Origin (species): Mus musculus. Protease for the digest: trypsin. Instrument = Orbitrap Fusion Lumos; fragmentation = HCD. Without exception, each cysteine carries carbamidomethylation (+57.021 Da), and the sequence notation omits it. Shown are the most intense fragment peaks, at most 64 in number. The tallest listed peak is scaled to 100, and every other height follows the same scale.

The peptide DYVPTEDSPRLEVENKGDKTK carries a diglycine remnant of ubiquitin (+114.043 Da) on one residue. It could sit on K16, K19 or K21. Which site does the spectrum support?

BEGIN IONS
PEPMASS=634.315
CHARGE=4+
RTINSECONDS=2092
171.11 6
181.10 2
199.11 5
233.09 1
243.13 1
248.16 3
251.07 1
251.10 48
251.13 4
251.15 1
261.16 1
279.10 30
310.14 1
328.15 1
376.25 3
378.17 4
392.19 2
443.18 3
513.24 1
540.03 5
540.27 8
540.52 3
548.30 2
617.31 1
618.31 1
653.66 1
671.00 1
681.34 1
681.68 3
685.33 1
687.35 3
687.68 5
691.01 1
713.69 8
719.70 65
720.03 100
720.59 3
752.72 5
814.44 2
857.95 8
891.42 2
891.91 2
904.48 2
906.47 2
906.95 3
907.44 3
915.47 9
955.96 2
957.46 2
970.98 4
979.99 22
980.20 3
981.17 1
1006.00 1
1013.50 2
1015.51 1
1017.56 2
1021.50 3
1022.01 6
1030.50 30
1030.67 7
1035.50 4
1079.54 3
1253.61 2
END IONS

So it is K16: DYVPTEDSPRLEVENK(+114.04)GDKTK. What is seen for y3 at 376.25 and y5 at 548.30 fits K16 and does not fit K19. y2 at 248.16, y3 at 376.25 and y5 at 548.30 can be matched with the modification on K16, but not with it on K21.

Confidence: very strong, 98%
Annotated peaks:
| m/z | ion |
|---|---|
| 248.16 | y2 +TK |
| 376.25 | y3 +K |
| 548.30 | y5 +GD |
| 904.48 | y7 +NK(+114.04) |
| 814.44 | y13^2 |
| 857.95 | y14^2 +S |
| 915.47 | y15^2 +D |
| 979.99 | y16^2 +E |
| 653.66 | y16^3 |
| 1030.50 | y17^2 +T |
| 687.35 | y17^3 |
| 719.70 | y18^3 +P |
| 540.03 | y18^4 |
| 752.72 | y19^3 +V |
| 279.10 | b2 +DY |
| 378.17 | b3 +V |
| 1015.51 | y8-H2O |
| 906.47 | y15-H2O^2 |
| 906.95 | y15-NH3^2 |
| 970.98 | y16-H2O^2 |
| 1021.50 | y17-H2O^2 |
| 1022.01 | y17-NH3^2 |
| 251.10 | a2 |
| 171.11 | PT-CO internal |
| 181.10 | PT-H2O internal |
| 199.11 | PT internal |
| 243.13 | LE internal |
| 310.14 | PTE-H2O internal |
| 328.15 | PTE internal |
| 443.18 | PTED internal |
| 540.27 | y18^4 isotope |
| 540.52 | y18^4 2nd isotope |
| 687.68 | y17^3 isotope |
| 720.03 | y18^3 isotope |